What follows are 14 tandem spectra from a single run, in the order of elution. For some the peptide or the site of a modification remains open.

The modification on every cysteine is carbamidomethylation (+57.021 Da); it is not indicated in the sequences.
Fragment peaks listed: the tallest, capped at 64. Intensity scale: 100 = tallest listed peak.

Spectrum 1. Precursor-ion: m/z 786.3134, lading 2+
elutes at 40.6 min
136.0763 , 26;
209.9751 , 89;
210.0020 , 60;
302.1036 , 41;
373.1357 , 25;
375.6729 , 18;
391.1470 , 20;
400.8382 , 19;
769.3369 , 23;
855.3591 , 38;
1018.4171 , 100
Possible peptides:
#1 TSDSYYSDNYGGSR, low
Peak annotations:
m/z 855.36: y8
m/z 1018.42: y9
m/z 391.15: b4
m/z 373.14: b4-18
m/z 136.08: imm Y

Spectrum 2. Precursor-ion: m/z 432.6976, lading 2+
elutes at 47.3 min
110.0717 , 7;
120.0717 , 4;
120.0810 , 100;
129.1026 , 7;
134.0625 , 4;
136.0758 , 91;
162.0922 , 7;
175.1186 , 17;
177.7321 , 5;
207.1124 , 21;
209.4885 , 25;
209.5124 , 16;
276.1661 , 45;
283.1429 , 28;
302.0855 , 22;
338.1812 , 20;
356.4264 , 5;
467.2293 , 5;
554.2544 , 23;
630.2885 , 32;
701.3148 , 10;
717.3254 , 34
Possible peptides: not identified

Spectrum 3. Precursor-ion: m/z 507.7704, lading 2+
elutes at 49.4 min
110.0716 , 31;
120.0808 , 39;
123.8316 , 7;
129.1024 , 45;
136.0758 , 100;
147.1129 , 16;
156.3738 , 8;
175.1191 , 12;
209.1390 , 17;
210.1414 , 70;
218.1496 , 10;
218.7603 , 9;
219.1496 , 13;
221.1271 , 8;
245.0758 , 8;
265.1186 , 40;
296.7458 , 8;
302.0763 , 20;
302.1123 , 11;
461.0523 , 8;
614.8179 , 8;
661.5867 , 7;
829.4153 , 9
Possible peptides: no peptide assigned

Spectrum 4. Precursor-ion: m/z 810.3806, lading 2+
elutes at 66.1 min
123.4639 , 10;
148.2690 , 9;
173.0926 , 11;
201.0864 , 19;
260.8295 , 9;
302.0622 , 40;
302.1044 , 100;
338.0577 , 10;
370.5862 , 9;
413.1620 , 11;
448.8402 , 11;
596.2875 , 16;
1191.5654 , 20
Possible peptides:
#1 AEIDPNTSPDEYLR, low
Peak annotations:
m/z 1191.57: y10
m/z 596.29: y10^2+
m/z 201.09: b2
m/z 173.09: a2

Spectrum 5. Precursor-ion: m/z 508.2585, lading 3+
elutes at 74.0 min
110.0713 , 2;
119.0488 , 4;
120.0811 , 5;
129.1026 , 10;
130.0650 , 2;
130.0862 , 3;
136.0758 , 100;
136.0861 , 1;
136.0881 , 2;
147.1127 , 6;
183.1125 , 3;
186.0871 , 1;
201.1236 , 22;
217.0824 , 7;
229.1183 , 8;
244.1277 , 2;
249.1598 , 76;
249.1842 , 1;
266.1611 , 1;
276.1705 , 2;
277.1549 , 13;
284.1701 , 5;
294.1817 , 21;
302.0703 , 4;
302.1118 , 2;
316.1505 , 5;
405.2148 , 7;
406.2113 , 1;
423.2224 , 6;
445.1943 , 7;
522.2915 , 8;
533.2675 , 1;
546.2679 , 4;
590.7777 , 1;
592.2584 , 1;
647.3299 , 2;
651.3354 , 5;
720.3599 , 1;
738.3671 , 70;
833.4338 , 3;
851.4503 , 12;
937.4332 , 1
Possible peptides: unassigned

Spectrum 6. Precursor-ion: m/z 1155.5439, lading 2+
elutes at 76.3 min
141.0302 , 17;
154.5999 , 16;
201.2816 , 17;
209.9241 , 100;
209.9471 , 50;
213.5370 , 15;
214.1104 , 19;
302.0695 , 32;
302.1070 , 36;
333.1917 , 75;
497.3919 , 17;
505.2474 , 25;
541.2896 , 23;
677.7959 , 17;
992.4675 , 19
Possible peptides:
#1 TLLMGAEHQYSSPVYQGDWK, low
Peak annotations:
m/z 333.19: y2
m/z 505.25: y4
m/z 992.47: y8

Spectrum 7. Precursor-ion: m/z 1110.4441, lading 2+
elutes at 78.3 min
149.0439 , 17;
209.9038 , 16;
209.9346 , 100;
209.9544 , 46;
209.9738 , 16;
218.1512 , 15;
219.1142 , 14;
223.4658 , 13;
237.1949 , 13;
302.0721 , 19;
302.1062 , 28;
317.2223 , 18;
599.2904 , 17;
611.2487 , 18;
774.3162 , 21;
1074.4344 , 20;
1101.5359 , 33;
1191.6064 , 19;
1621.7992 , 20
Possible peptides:
#1 SHGNNTYWNGM(+15.99)FSNTGGSSW, low
Peak annotations:
m/z 611.25: b6
m/z 774.32: b7
m/z 1074.43: b9

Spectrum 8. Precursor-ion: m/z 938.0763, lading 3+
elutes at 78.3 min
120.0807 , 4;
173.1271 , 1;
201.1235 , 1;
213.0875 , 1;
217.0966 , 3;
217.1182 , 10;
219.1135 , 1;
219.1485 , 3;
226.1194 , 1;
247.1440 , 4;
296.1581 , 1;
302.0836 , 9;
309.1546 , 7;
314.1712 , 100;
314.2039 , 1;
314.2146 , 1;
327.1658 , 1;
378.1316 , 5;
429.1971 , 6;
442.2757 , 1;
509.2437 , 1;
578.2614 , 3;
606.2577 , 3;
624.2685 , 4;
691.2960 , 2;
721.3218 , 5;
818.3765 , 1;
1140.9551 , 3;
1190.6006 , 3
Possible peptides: no confident match

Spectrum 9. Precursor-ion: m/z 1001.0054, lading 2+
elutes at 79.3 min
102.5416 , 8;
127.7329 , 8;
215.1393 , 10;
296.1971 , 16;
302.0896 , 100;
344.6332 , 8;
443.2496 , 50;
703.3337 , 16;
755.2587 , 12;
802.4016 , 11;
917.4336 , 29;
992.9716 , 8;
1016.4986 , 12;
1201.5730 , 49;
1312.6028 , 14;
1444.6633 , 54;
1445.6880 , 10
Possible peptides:
#1 LTVEIDQGGAVDVNDDLAR isolated at M+1, fairly high
Elemental formula: C83H138N24O33
Bond coverage: 8 of 18
Peak annotations:
m/z 703.33: y6
m/z 802.40: y7
m/z 917.43: y8
m/z 1016.50: y9
m/z 1201.57: y12
m/z 1444.66: y14
m/z 215.14: b2
m/z 443.25: b4
m/z 1312.60: y13-17
m/z 296.20: b3-18

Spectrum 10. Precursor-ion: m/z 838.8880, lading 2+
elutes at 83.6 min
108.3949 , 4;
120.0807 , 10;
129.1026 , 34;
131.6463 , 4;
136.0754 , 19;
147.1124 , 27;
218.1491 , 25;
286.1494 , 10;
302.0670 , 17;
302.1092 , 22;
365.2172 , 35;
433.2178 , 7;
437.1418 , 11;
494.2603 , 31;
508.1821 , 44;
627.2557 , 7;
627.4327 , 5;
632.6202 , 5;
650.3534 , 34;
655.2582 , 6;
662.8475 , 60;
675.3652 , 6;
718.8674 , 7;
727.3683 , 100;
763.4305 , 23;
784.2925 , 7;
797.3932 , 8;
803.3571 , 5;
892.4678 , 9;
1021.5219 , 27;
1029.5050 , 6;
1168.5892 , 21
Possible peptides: no confident match

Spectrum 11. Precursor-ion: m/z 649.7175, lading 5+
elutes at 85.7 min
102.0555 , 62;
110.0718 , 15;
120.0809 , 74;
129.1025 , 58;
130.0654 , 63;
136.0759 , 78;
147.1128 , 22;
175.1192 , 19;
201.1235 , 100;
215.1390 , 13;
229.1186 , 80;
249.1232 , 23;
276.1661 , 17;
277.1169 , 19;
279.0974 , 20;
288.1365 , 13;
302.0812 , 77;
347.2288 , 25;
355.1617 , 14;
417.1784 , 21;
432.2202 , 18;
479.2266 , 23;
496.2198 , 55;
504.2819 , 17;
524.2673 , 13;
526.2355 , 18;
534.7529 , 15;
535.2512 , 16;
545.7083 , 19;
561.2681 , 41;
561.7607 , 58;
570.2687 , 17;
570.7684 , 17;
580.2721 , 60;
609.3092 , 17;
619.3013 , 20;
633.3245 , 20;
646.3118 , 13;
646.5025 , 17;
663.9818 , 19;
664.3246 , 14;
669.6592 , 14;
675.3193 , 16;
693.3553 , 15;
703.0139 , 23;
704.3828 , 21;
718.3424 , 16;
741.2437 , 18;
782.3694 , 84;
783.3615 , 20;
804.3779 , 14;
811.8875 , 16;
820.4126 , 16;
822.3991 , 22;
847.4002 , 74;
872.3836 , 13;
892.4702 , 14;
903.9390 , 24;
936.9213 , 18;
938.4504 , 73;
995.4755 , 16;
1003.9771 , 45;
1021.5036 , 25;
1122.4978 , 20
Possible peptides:
#1 QDKPQLEDNAVEAIANHCHELQELDLSK, fairly high
Elemental formula: C136H218N40O50S
Bond coverage: 9 of 27
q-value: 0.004
Organism: Arabidopsis thaliana
Peak annotations:
m/z 147.11: y1
m/z 347.23: y3
m/z 704.38: y6
m/z 811.89: y13^2+
m/z 847.40: y14^2+
m/z 903.94: y15^2+
m/z 1003.98: y17^2+
m/z 669.66: y17^3+
m/z 534.75: b9^2+
m/z 570.27: b10^2+
m/z 129.10: y1-18
m/z 995.48: y17-17^2+
m/z 355.16: b3-17
m/z 580.27: b5-17
m/z 693.36: b6-17
m/z 822.40: b7-17
m/z 526.24: b9-17^2+
m/z 1122.50: b10-17
m/z 561.27: b10-18^2+
m/z 561.76: b10-17^2+
m/z 675.32: b12-18^2+
m/z 646.31: prec-17^5+
m/z 102.06: imm E
m/z 110.07: imm H
m/z 535.25: b9^2+ isotope
m/z 570.77: b10^2+ isotope

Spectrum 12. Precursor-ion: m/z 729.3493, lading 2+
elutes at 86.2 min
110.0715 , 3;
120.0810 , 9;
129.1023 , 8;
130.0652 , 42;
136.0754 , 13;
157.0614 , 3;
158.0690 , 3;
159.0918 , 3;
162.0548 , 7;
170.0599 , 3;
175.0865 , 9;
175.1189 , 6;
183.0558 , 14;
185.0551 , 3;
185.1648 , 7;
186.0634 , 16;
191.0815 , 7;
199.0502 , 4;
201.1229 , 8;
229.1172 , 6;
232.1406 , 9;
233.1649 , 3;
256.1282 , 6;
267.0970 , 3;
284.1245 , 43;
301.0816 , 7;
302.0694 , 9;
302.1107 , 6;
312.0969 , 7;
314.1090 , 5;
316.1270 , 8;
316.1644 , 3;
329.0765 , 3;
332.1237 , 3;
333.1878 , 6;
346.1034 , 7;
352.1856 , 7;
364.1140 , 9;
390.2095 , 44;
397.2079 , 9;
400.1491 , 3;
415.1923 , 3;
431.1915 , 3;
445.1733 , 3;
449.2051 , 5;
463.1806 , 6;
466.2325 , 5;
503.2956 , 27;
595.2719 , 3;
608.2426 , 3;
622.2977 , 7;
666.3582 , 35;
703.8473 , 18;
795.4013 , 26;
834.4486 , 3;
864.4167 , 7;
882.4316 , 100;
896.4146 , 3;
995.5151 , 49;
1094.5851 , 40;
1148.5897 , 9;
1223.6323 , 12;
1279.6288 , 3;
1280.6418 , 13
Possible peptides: no confident match

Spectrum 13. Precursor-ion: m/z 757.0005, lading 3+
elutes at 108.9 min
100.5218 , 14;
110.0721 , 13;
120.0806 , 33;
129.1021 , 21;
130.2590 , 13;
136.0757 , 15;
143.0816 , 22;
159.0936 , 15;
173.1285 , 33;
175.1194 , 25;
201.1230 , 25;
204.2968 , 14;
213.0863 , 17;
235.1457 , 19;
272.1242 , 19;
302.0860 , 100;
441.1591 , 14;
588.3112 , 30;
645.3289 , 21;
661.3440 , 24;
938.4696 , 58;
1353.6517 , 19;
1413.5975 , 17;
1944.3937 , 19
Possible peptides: not identified

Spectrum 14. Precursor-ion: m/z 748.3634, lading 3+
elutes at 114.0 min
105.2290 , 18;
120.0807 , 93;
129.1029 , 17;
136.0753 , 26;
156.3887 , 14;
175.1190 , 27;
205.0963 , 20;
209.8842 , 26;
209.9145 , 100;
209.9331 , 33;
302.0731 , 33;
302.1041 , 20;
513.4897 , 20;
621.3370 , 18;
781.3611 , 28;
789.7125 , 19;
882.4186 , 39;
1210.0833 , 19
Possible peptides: no reliable match

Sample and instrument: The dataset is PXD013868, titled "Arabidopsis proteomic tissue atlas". Species sampled: Arabidopsis thaliana. The sample: strain: Columbia-0; genotype: wild type. Protease: trypsin. MS instrument: Q Exactive HF | fragmentation: HCD.